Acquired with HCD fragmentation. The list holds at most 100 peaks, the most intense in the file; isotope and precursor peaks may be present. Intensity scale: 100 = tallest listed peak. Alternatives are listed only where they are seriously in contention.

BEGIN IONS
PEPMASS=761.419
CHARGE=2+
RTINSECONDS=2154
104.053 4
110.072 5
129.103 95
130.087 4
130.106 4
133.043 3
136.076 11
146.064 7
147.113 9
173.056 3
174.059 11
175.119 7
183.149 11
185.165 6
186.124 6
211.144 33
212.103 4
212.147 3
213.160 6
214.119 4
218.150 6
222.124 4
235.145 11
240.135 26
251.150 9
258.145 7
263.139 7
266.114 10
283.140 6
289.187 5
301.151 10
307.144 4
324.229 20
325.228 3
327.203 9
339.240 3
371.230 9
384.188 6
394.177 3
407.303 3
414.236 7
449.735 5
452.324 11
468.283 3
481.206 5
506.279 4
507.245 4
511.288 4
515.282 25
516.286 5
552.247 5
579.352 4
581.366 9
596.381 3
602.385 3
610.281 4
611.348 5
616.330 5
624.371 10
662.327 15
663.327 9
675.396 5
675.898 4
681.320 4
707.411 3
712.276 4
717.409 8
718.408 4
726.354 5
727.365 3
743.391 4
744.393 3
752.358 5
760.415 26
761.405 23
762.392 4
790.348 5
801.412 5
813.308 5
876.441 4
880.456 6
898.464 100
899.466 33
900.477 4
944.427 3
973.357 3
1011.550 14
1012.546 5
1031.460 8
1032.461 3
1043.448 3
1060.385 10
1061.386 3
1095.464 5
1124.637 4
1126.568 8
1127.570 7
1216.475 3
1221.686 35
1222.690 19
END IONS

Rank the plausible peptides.
[Carbamyl]-EKPLLPGQTPEAAK
ID confidence: 99%
Next best: -

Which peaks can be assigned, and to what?
129.103 = y1-H2O; 130.087 = y1-NH3; 130.106 = y1-H2O M+1; 147.113 = y1; 173.056 = b1; 218.150 = y2; 283.140 = b2-H2O; 289.187 = y3; 301.151 = b2; 324.229 = internal-PLL; 325.228 = internal-PLL M+1; 339.240 = internal-KPL; 384.188 = internal-PGQT; 449.735 = y9²⁺; 452.324 = internal-KPLL; 506.279 = y10²⁺; 511.288 = b4; 515.282 = y5; 516.286 = y5 M+1; 596.381 = a5; 610.281 = internal-PGQTPE; 611.348 = y12²⁺; 616.330 = y6; 624.371 = b5; 675.396 = y13²⁺; 675.898 = y13²⁺ M+1; 801.412 = y8; 880.456 = y9-H2O; 898.464 = y9; 899.466 = y9 M+1; 900.477 = y9 M+2; 1011.550 = y10; 1012.546 = y10 M+1; 1124.637 = y11; 1221.686 = y12; 1222.690 = y12 M+1

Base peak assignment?
m/z 898.464 represents y9, namely the last 9 residues (PGQTPEAAK), charge 1+.

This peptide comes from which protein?
Protein NDRG2 (NDRG2, Q9UN36), residues 12 to 25.

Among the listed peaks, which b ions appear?
b1, b2, b4 and b5.